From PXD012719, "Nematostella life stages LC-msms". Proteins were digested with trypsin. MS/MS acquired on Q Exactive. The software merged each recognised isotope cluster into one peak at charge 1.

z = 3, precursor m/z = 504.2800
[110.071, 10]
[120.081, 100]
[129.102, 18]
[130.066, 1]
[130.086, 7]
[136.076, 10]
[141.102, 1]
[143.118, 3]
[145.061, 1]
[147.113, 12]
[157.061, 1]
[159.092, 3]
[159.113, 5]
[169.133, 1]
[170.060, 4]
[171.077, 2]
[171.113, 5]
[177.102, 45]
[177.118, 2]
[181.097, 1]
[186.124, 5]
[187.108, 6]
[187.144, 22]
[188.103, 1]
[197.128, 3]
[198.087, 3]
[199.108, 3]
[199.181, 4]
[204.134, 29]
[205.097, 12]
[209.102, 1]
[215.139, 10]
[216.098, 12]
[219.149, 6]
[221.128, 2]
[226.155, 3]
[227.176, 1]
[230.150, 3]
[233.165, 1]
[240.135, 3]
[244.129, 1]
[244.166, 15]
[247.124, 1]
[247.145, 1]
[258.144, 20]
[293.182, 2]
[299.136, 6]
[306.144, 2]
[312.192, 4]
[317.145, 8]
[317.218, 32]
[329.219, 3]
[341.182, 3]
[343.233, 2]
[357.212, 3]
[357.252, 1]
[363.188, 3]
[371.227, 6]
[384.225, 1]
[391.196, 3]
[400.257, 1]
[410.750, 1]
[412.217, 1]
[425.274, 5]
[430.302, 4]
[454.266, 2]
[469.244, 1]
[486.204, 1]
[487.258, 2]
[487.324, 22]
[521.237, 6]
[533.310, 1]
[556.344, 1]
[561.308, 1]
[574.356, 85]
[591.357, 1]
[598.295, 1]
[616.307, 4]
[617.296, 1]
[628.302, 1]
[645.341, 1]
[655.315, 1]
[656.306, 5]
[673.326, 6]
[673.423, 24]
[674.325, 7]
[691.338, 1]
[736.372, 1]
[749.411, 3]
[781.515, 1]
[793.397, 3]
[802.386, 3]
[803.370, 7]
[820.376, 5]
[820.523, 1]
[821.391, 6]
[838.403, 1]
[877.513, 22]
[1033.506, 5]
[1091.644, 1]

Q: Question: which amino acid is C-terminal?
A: K, lysine.

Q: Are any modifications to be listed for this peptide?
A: None to report.

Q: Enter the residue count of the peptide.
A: It has 15 residues.

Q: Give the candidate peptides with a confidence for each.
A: GFTNTLGFVSGIIGK
Confidence: very strong
Other contenders: none

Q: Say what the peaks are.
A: imm F = 120.081, y1-18 = 129.102, y1-17 = 130.086, LG-28 internal = 143.118, SG internal = 145.061, y1 = 147.113, y3^2 = 159.113, LG internal = 171.113, a2 = 177.102, y2-18 = 186.124, y2-17 = 187.108, TL-28 internal = 187.144, TN-28 internal = 188.103, TL-18 internal = 197.128, TN-18 internal = 198.087, II-28 internal = 199.181, y2 = 204.134, b2 = 205.097, TL internal = 215.139, TN internal = 216.098, FV-28 internal = 219.149, II internal = 227.176, SGI-18 internal = 240.135, VSG internal = 244.129, y5^2 = 244.166, FV internal = 247.145, SGI internal = 258.144, TNT-18 internal = 299.136, b3 = 306.144, TNT internal = 317.145, y3 = 317.218, VSGI internal = 357.212, SGII internal = 371.227, GFVS internal = 391.196, y8^2 = 410.750, y4 = 430.302, y5 = 487.324, b5 = 521.237, y6-18 = 556.344, y6 = 574.356, b6-18 = 616.307, b6-17 = 617.296, b7-18 = 673.326, y7 = 673.423, b7 = 691.338, b8 = 838.403, y9 = 877.513, y11 = 1091.644

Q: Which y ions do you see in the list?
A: y1, y2, y3, y4, y5, y6, y7, y8, y9 and y11.

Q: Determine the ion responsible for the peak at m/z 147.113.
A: The ion y1 gives the peak at m/z 147.113; it corresponds to the last residue (K), charge 1+.